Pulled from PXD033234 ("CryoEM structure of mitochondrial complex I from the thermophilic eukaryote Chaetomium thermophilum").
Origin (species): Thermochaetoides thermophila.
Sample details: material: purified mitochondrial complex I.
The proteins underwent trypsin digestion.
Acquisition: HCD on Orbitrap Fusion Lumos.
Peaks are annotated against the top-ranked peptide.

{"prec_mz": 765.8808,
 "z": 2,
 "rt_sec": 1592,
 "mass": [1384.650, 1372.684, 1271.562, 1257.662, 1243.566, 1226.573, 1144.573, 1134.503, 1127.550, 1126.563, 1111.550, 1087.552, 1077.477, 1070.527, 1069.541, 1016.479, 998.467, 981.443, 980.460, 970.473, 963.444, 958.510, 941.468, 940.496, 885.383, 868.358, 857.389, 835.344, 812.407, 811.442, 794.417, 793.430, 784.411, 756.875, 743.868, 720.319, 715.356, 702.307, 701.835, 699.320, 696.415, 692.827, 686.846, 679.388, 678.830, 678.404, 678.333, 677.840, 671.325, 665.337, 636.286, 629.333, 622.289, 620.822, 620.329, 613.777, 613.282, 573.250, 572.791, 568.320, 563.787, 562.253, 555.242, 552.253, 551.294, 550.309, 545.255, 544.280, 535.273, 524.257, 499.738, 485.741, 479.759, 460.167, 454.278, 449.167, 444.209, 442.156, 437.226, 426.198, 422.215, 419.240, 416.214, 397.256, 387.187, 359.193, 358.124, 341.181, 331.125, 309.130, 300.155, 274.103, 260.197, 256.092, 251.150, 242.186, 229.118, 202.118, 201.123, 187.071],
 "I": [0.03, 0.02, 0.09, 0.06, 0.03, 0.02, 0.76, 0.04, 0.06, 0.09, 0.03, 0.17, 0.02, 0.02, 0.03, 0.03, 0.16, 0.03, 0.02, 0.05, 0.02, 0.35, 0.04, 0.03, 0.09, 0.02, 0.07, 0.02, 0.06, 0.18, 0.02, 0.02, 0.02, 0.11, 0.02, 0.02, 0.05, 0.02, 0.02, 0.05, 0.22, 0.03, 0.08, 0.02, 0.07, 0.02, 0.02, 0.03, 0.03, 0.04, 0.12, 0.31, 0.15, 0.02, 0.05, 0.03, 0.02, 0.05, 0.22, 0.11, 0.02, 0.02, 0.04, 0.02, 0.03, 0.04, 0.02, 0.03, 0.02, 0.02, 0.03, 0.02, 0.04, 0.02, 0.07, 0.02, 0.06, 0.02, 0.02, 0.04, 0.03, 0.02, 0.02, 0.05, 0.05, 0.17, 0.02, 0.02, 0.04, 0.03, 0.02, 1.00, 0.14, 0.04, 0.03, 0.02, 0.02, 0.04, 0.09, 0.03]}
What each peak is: 260.197 is y2 +LK | 397.256 is y3 +H | 454.278 is y4 +G | 568.320 is y5 +N | 696.415 is y6 +K | 811.442 is y7 +D | 958.510 is y8 +F | 479.759 is y8++ | 1087.552 is y9 +E | 544.280 is y9++ | 1144.573 is y10 +G | 572.791 is y10++ | 1257.662 is y11 +I | 629.333 is y11++ | 1372.684 is y12 +D | 686.846 is y12++ | 715.356 is y13++ +G | 274.103 is b3 +TGD | 387.187 is b4 +I | 444.209 is b5 +G | 573.250 is b6 +E | 720.319 is b7 +F | 835.344 is b8 +D | 963.444 is b9 +K | 1077.477 is b10 +N | 1134.503 is b11 +G | 1271.562 is b12 +H | 636.286 is b12++ | 1384.650 is b13 +L | 692.827 is b13++ | 242.186 is y2-H2O | 551.294 is y5-NH3 | 679.388 is y6-NH3 | 793.430 is y7-H2O | 794.417 is y7-NH3 | 940.496 is y8-H2O | 1069.541 is y9-H2O | 1070.527 is y9-NH3 | 535.273 is y9-H2O++ | 1126.563 is y10-H2O | 1127.550 is y10-NH3 | 563.787 is y10-H2O++ | 620.329 is y11-H2O++ | 620.822 is y11-NH3++ | 677.840 is y12-H2O++ | 678.333 is y12-NH3++ | 256.092 is b3-H2O | 426.198 is b5-H2O | 555.242 is b6-H2O | 702.307 is b7-H2O | 359.193 is a4 | 416.214 is a5 | 545.255 is a6 | 1243.566 is a12 | 756.875 is prec-H2O++ | 187.071 is internal GE | 201.123 is internal DI-CO | 229.118 is internal DI | 251.150 is internal HL | 300.155 is internal IGE | 309.130 is internal NGH | 422.215 is internal NGHL | 437.226 is internal KNGH | 449.167 is internal GEFD
Assignment: TGDIGEFDKNGHLK [0.99]
PTMs: none
Bonds covered: 13 of 13
Protein: AMP-dependent synthetase/ligase domain-containing protein (CTHT_0030170, G0S3P9)
Location: 536-549
Taxon: Chaetomium thermophilum
Order not shown by the fragments: none